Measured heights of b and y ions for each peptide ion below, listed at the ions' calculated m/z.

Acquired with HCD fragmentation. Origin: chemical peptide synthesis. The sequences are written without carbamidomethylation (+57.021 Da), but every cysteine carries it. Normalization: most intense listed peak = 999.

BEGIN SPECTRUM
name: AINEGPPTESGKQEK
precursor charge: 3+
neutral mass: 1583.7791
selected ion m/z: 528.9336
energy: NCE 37
    Peak m/z      rel_int          ion
======================================
     147.113          100           y1
     185.128          300           b2
     276.155           60           y2
     295.169           10        y5 2+
     299.171           90           b3
     338.685           30        y6 2+
     404.214           70           y3
     428.214           10           b4
     453.730           20        y8 2+
     485.235           10           b5
     502.256          270        y9 2+
     532.309           30           y4
     550.783          999       y10 2+
     579.293          290       y11 2+
     582.288           10           b6
     589.330          100           y5
     643.815           50       y12 2+
     676.362          270           y6
     700.836           60       y13 2+
     805.405          160           y7
     906.453          190           y8
    1003.505          759           y9
    1100.558          180          y10
    1157.580          130          y11
END SPECTRUM

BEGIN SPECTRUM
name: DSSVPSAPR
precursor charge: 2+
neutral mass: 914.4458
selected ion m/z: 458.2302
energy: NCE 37
    Peak m/z      rel_int          ion
======================================
     175.119           40           y1
     203.066           50           b2
     264.150          170        y5 2+
     272.172           60           y2
     290.098           40           b3
     343.209           40           y3
     430.241          140           y4
     527.294          999           y5
     626.362           30           y6
     713.394           50           y7
END SPECTRUM

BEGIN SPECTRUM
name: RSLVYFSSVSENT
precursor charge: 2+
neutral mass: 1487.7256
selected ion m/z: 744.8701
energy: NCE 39
    Peak m/z      rel_int          ion
======================================
     120.066          159           y1
     234.108          349           y2
     244.140           79           b2
     357.224          159           b3
     383.716           48        b6 2+
     427.232           32        b7 2+
     456.293          602           b4
     619.356          999           b5
     766.425          349           b6
     853.457          238           b7
     940.489          555           b8
    1039.557          143           b9
    1126.589          127          b10
    1255.632          174          b11
    1369.675           16          b12
END SPECTRUM

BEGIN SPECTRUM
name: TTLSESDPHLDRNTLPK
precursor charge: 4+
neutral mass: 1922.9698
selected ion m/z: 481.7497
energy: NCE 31
    Peak m/z      rel_int          ion
======================================
     147.113          100           y1
     203.103          290           b2
     244.166          679           y2
     357.250           30           y3
     364.724           30        y6 2+
     365.209          100        y9 3+
     397.560          599       y10 3+
     422.238           10        y7 2+
     478.780          140        y8 2+
     536.937           10       y14 3+
     547.309          230        y9 2+
     595.836          999       y10 2+
     653.349           40       y11 2+
     696.865          290       y12 2+
     728.441           60           y6
     761.386          180       y13 2+
     804.902          450       y14 2+
     843.468           50           y7
     956.552           40           y8
    1190.664           20          y10
END SPECTRUM

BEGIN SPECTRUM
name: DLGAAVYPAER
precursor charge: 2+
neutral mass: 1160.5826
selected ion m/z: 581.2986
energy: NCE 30
    Peak m/z      rel_int          ion
======================================
     175.119          130           y1
     229.118          420           b2
     286.140          819           b3
     318.161           40        y5 2+
     357.177          350           b4
     375.199           20           y3
     428.214          330           b5
     472.251          579           y4
     527.282           80           b6
     635.315          999           y5
     734.383          729           y6
     805.420          869           y7
     876.457          170           y8
     933.479          699           y9
END SPECTRUM

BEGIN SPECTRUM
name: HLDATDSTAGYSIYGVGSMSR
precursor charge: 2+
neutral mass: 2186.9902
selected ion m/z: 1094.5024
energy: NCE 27
    Peak m/z      rel_int          ion
======================================
     251.150          999           b2
     366.177          569           b3
     437.214          210           b4
     537.245          340           y5
     653.289          490           b6
     693.335          170           y7
     856.398          410           y8
     912.406          180           b9
    1056.514          290          y10
    1132.491          190          b11
    1219.578          220          y11
    1276.599          440          y12
    1347.636          230          y13
    1448.684          230          y14
    1535.716          300          y15
    1650.743          240          y16
    1822.828          250          y18
    1937.854          430          y19
END SPECTRUM

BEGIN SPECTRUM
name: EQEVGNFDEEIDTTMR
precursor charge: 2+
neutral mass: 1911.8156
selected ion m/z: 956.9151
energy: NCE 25
    Peak m/z      rel_int          ion
======================================
     175.119           80           y1
     258.108          310           b2
     306.159           90           y2
     387.151          430           b3
     407.207          180           y3
     486.219          210           b4
     508.255          240           y4
     623.282          509           y5
     736.366          270           y6
     763.843          290       y13 2+
     804.352           50           b7
     828.365          250       y14 2+
     865.408          280           y7
     994.451          240           y8
    1109.478          679           y9
    1256.546          390          y10
    1370.589          240          y11
    1427.611          999          y12
    1526.679          280          y13
END SPECTRUM